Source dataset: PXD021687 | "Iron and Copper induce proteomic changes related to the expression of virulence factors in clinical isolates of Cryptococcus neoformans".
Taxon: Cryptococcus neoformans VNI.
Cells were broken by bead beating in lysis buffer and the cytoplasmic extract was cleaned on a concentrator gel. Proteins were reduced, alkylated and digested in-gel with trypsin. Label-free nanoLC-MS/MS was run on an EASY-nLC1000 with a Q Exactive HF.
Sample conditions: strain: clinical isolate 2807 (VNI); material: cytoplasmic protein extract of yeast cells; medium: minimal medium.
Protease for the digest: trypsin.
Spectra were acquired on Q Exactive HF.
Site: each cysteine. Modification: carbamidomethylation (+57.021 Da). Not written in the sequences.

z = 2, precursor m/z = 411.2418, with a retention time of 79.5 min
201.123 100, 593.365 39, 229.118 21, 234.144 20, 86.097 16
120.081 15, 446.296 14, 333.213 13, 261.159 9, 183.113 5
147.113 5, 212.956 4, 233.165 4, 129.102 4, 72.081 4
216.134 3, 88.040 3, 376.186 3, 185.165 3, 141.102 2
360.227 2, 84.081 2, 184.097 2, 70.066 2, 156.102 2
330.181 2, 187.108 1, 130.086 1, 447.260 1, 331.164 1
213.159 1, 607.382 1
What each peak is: y1 (147.113), y2 (234.144), y3 (333.213), y4 (446.296), y5 (593.365), b2 (229.118), b3 (376.186), y1-H2O (129.102), y1-NH3 (130.086), y2-H2O (216.134), a1 (88.040), a2 (201.123), int LV-CO (185.165), int VS (187.108), int LV (213.159), int LF-CO (233.165), int LF (261.159), int FLV (360.227), int FLVS (447.260), imm V (72.081), imm K-NH3 (84.081), imm L/I (86.097), imm F (120.081)
Candidate peptides:
  DLFLVSK [0.99]
Calculated mass: 820.4695 Da
Cleavages seen: 5 of 6
Source protein: Oxidoreductase (CNAG_03983, J9VH48)
Location: 70-76
Taxon: Cryptococcus neoformans
Neutral mass: 820.469 Da
Stretches of unproven order: D1-L2